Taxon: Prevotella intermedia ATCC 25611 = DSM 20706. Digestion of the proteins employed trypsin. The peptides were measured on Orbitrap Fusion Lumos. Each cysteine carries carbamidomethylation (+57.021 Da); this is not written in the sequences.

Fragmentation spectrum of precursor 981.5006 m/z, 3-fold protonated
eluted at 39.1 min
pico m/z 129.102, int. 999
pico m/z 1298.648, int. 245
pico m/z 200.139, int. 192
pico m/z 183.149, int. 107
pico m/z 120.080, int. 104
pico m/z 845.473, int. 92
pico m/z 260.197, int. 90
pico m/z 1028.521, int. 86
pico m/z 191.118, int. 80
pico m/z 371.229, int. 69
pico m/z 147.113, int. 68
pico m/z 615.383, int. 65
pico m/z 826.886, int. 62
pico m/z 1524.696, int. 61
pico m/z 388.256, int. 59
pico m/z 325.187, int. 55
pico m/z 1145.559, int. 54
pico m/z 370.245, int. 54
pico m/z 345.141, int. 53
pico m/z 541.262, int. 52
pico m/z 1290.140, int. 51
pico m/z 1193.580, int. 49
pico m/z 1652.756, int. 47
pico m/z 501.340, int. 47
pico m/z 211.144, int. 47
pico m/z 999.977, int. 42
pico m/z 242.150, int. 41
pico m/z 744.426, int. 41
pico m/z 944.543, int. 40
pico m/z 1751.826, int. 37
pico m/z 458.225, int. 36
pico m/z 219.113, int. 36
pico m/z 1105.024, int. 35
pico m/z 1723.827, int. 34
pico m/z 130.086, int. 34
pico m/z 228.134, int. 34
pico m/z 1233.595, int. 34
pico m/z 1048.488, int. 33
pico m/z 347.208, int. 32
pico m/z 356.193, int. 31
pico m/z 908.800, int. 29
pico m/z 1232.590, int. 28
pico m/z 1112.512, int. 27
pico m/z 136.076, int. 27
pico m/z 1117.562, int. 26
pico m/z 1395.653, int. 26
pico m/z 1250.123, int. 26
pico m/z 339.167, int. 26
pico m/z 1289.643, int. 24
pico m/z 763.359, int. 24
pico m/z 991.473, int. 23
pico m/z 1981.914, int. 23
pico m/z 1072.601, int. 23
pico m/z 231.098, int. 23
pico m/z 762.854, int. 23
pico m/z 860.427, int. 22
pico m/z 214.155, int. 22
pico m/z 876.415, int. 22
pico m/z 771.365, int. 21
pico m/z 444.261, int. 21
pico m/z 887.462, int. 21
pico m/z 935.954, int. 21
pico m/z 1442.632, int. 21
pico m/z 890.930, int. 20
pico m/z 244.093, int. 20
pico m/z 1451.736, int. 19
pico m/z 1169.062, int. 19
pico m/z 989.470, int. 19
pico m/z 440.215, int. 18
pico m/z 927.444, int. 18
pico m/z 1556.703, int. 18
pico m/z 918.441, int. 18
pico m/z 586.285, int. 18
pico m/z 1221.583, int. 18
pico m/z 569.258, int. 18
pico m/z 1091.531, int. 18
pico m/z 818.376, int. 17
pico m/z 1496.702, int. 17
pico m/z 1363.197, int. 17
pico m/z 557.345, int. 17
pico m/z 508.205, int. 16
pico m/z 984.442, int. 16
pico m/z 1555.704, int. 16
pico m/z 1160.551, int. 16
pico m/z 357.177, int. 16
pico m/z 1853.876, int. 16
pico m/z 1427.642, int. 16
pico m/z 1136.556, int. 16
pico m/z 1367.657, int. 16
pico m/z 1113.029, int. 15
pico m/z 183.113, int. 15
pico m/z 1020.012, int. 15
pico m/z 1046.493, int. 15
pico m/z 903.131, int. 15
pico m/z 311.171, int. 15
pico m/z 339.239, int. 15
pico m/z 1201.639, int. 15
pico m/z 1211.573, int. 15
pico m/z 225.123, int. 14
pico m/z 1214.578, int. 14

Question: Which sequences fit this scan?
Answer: FAKPINTDYREGVSYEQVTENLQIK
Estimated confidence: confident

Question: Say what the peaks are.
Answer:
mz,ion
147.113,y1
260.197,y2
388.256,y3
501.340,y4
615.383,y5
744.426,y6
845.473,y7
944.543,y8
1072.601,y9
1201.639,y10
1451.736,y12
1028.521,y17²⁺
1136.556,y19²⁺
1193.580,y20²⁺
1250.123,y21²⁺
1298.648,y22²⁺
908.800,y23³⁺
219.113,b2
347.208,b3
444.261,b4
557.345,b5
887.462,b8
935.954,b16²⁺
999.977,b17²⁺
1221.583,b21²⁺
129.102,y1-H2O
130.086,y1-NH3
370.245,y3-H2O
371.229,y3-NH3
860.427,y15-NH3²⁺
1020.012,y17-NH3²⁺
1289.643,y22-H2O²⁺
1290.140,y22-NH3²⁺
1853.876,b16-NH3
927.444,b16-NH3²⁺
1981.914,b17-NH3
991.473,b17-NH3²⁺
1091.531,b19-NH3²⁺
191.118,a2
325.187,int. PIN
339.167,int. EQV-H2O
339.239,int. KPI
345.141,int. TEN
356.193,int. NLQ
357.177,int. EQV
458.225,int. EQVT
508.205,int. SYEQ
541.262,int. PINTD
120.080,imm. F
136.076,imm. Y